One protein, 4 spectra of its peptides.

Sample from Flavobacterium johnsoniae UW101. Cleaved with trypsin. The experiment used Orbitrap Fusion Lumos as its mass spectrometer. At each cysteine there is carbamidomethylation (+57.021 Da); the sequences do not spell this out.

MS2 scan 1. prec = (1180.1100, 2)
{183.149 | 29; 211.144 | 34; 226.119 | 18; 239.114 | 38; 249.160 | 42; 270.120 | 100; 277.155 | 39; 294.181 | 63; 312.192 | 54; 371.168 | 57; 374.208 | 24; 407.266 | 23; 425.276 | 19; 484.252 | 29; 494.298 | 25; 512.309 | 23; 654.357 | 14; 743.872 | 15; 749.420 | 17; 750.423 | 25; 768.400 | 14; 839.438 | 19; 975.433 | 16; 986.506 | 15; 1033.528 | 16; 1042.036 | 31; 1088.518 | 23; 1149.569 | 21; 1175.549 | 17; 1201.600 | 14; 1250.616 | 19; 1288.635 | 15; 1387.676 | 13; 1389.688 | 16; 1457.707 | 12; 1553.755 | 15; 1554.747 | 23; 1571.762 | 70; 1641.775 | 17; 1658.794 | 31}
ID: IYPLTLSPSHTYFANGILTHN
Match confidence: 99%
Marked peaks:
* 183.149 = PL-CO internal
* 211.144 = PL internal
* 239.114 = HT internal
* 249.160 = a2
* 270.120 = y2
* 277.155 = b2
* 294.181 = PLT-H2O internal
* 312.192 = PLT internal
* 371.168 = y3
* 374.208 = b3
* 425.276 = PLTL internal
* 484.252 = y4
* 512.309 = PLTLS internal
* 654.357 = y6
* 768.400 = y7
* 839.438 = y8
* 986.506 = y9
* 1033.528 = y19-NH3 2+
* 1042.036 = y19 2+
* 1149.569 = y10
* 1250.616 = y11
* 1387.676 = y12
* 1553.755 = y14-H2O
* 1554.747 = y14-NH3
* 1571.762 = y14
* 1641.775 = y15-NH3
* 1658.794 = y15

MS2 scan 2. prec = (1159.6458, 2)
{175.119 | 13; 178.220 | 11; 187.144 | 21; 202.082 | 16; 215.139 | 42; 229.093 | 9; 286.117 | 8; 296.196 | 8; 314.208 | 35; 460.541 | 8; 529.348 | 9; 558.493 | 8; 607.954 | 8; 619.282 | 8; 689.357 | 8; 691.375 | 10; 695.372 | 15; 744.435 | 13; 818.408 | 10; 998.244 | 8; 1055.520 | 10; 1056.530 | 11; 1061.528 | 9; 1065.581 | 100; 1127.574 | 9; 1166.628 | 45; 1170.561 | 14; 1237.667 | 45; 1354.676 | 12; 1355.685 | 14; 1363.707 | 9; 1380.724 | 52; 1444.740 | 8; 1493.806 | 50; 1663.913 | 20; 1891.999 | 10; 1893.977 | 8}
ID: TIVINNGLLE[+14.0157]ATPSHSQLIQR
Match confidence: 90%
Marked peaks:
* 175.119 = y1
* 187.144 = a2
* 215.139 = b2
* 229.093 = NN internal
* 286.117 = NNG internal
* 296.196 = b3-H2O
* 314.208 = b3
* 529.348 = y4
* 695.372 = b7-NH3
* 744.435 = y6
* 1065.581 = y9
* 1166.628 = y10
* 1237.667 = y11
* 1363.707 = y12-NH3
* 1380.724 = y12
* 1493.806 = y13
* 1663.913 = y15
* 1891.999 = y17

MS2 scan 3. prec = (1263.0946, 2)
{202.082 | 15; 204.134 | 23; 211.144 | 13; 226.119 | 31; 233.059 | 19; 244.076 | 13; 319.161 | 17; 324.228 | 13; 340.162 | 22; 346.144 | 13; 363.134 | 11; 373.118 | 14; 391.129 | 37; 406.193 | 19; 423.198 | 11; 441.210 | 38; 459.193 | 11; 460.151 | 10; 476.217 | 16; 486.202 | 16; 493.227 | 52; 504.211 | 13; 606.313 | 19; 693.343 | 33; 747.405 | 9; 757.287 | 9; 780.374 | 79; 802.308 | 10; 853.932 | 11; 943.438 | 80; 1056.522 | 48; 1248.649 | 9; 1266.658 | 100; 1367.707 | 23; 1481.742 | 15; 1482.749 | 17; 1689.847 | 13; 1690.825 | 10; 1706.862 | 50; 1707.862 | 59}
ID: TCEINSNPQNTPIIYSSLSSDGK
Match confidence: 99%
Marked peaks:
* 202.082 = NS internal
* 204.134 = y2
* 211.144 = PI internal
* 226.119 = PQ internal
* 244.076 = b2-H2O
* 319.161 = y3
* 324.228 = PII internal
* 340.162 = NPQ internal
* 363.134 = a3
* 373.118 = b3-H2O
* 391.129 = b3
* 406.193 = y4
* 441.210 = PQNT internal
* 476.217 = a4
* 486.202 = b4-H2O
* 493.227 = y5
* 504.211 = b4
* 606.313 = y6
* 693.343 = y7
* 780.374 = y8
* 802.308 = b7-NH3
* 853.932 = y16 2+
* 943.438 = y9
* 1056.522 = y10
* 1248.649 = y12-H2O
* 1266.658 = y12
* 1367.707 = y13
* 1481.742 = y14
* 1482.749 = y14 iso1
* 1689.847 = y16-NH3
* 1706.862 = y16
* 1707.862 = y16 iso1

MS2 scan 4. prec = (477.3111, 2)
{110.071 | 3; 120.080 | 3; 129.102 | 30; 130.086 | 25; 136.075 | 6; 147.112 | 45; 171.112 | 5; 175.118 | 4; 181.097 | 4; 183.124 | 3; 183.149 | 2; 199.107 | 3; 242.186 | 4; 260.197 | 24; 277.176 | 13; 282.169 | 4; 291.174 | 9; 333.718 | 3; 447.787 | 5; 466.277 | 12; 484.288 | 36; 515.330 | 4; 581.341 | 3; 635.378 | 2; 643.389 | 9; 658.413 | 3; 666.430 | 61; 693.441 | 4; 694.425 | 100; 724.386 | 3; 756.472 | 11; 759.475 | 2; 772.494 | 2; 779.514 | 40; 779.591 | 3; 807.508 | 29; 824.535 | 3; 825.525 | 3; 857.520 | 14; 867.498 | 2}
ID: [+26.0157]-RITSPIIK
Match confidence: 85%
Marked peaks:
* 129.102 = y1-H2O
* 130.086 = y1-NH3
* 147.112 = y1
* 183.124 = b1
* 242.186 = y2-H2O
* 260.197 = y2
* 282.169 = b5-H2O 2+
* 291.174 = b5 2+
* 466.277 = b4-H2O
* 484.288 = b4
* 581.341 = b5
* 658.413 = y6
* 666.430 = a6
* 694.425 = b6
* 779.514 = a7
* 807.508 = b7

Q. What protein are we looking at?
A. Fibronectin, type III domain protein (Fjoh_2054, A5FI78).

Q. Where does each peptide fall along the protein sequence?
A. TCEINSNPQNTPIIYSSLSSDGK (114-136), RITSPIIK (277-284), TIVINNGLLEATPSHSQLIQR (293-313), IYPLTLSPSHTYFANGILTHN (353-373).

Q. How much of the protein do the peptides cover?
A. Sequence coverage is 19% (73 of 379 residues).